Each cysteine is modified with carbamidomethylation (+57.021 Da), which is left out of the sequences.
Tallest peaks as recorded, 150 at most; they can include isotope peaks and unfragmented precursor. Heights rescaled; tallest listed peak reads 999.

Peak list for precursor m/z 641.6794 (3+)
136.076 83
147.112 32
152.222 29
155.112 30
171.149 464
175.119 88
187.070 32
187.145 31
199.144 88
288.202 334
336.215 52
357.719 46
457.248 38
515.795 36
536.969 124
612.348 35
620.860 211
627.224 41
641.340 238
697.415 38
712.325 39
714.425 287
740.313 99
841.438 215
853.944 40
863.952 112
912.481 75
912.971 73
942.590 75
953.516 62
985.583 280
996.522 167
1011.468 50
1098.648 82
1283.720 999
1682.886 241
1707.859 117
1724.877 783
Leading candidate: VVGGNCTHLGTIPSK[Carbamyl]ALR [0.35]
Fragment annotation: 171.149 [a2]; 175.119 [y1]; 199.144 [b2]; 288.202 [y2]; 357.719 [y6++]; 714.425 [y6]; 853.944 [y16-H2O++]; 912.481 [y17++]; 985.583 [y9]; 1098.648 [y10]; 1707.859 [y16-NH3]; 1724.877 [y16]

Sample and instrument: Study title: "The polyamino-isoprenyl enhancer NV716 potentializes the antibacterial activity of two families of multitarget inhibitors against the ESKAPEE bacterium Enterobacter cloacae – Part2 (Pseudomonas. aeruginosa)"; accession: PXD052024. Sample source (organism): Pseudomonas aeruginosa BWHPSA046. Recorded for this sample: strain: PAO1; material: total cell lysate; extract: streptavidin enrichment of desthiobiotin-clicked proteins. Peptides were generated by digestion with trypsin. Data acquired on Q Exactive Plus. Peaks come from MaxQuant's processed lists, in which most multiply charged fragments are given as 1+.